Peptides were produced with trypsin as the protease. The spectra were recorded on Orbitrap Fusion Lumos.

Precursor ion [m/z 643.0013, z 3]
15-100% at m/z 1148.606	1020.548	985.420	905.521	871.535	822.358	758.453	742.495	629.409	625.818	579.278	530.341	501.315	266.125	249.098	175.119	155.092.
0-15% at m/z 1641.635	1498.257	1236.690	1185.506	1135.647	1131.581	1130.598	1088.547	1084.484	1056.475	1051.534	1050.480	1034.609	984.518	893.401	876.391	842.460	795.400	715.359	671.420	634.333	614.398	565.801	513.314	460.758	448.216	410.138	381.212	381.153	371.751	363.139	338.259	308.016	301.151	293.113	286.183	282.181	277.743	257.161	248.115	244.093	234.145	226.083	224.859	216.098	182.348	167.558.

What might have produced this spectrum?
NEGDKFTTYEIVNIRK
Probability correct: 0.99

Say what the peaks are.
216.098 a2
226.083 b2-H2O
244.093 b2
257.161 y4-NH3^2
301.151 int GDK
371.751 y6^2
448.216 int GDKF
513.314 y4-NH3
530.341 y4
629.409 y5
742.495 y6
842.460 y14^2
871.535 y7
893.401 b8
1034.609 y8
1135.647 y9
1185.506 b10
1236.690 y10

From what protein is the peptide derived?
Uncharacterized protein (Fjoh_2059, A5FI83), residues 1438 to 1453.

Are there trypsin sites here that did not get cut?
Missed after K5 and R15; count 2.

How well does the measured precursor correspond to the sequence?
With a calculated m/z of 643.0022, the error comes to -1.4 ppm.

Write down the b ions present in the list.
b2, b8 and b10.